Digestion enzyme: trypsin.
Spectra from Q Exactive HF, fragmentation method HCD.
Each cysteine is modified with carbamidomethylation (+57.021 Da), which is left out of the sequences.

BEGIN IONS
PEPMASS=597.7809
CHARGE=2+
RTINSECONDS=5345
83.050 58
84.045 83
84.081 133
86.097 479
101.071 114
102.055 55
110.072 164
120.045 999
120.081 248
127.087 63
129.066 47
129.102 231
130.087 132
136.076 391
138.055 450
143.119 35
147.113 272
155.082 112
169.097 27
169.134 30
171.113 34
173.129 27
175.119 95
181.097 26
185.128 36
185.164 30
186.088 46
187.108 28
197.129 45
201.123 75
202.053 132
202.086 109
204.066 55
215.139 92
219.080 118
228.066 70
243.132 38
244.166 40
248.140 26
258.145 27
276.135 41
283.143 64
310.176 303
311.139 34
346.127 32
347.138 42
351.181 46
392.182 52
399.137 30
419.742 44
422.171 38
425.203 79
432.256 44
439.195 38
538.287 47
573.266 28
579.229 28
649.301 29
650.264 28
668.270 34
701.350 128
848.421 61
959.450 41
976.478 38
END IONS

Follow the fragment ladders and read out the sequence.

Precursor (2+) at m/z 597.7809: neutral mass 1193.547 Da.

y ladder from the C-terminus, baseline water + proton = 19.018:
y1 147.113: +128.095 = K
y2 310.176: +163.063 = Y
y3 425.203: +115.027 = D
y4 538.287: +113.084 = L/I
y5 701.350: +163.063 = Y
y6 848.421: +147.071 = F
y7 976.478: +128.057 = Q
Spacing between the final y ion and MH+: 218.08 = a gap that fits A + M(+15.99), or M + S (order open)

Take a proton (1.007) as the start and read the b series from the N-terminus:
b2 219.080: +218.073 = a gap that fits A + M(+15.99), or M + S (order open)
b3 347.138: +128.058 = Q

These singly charged ions give only part of the sequence: [218.073]QFYLDYK. I and L are not distinguished.

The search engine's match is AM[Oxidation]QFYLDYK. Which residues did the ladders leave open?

Gap 218.073 -> AM[Oxidation] (218.073)
The peptide's calculated mass is 1193.543 Da.

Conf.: 0.99
Interpreted peaks:
84.05  Imm-Q-NH3
84.08  Imm-K-NH3
86.10  Imm-L/I
101.07  Imm-Q
120.08  Imm-F
129.10  y1-H2O
130.09  y1-NH3
136.08  Imm-Y
147.11  y1
155.08  b2-CH4SO
219.08  b2
310.18  y2
347.14  b3
351.18  y5++
392.18  internal YLD
425.20  y3
439.20  internal QFY
538.29  y4
701.35  y5
848.42  y6
959.45  y7-NH3
976.48  y7